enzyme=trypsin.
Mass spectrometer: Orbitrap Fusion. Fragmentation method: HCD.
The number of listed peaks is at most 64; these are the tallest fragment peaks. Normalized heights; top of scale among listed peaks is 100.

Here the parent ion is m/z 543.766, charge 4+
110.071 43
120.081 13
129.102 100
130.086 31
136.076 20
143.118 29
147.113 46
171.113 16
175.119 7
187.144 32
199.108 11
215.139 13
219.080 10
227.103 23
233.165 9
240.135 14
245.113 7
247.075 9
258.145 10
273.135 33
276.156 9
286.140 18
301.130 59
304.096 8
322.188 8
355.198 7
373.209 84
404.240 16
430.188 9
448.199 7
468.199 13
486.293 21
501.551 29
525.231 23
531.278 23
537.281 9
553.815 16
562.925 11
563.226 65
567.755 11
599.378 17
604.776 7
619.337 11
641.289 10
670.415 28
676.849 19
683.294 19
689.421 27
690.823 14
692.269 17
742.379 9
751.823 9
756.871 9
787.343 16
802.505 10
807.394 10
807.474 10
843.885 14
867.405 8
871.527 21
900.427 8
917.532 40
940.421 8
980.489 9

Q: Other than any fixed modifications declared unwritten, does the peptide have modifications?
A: No, there is none to report.

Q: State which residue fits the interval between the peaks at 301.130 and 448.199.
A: That is a gap of 147.069, so it matches phenylalanine (F) (residue mass 147.068).

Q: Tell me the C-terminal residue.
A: The residue is lysine (K).

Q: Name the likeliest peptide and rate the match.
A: HYFDEKDMGIEHALLPEK
Certainty: 0.99
Alternatives: nothing close

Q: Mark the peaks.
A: {"147.113": "y1", "276.156": "y2", "373.209": "y3", "486.293": "y4", "599.378": "y5", "670.415": "y6", "807.474": "y7", "404.240": "y7^2", "553.815": "y10^2", "619.337": "y11^2", "676.849": "y12^2", "537.281": "y14^3", "301.130": "b2", "448.199": "b3", "563.226": "b4", "692.269": "b5", "468.199": "b7^2", "683.294": "b11^2", "751.823": "b12^2", "501.551": "b12^3", "787.343": "b13^2", "525.231": "b13^3", "843.885": "b14^2", "562.925": "b14^3", "900.427": "b15^2", "129.102": "y1-18", "130.086": "y1-17", "258.145": "y2-18", "355.198": "y3-18", "430.188": "b3-18", "273.135": "a2", "199.108": "int PE-28", "219.080": "int DM-28", "227.103": "int PE", "247.075": "int DM", "304.096": "int DMG", "322.188": "int HAL", "110.071": "imm. H", "120.081": "imm. F", "136.076": "imm. Y"}
Likely also present: AVDLGAITSLK [z=2] - b2 171.113, b3 286.140, y7 689.421, y8 802.505, y9 917.532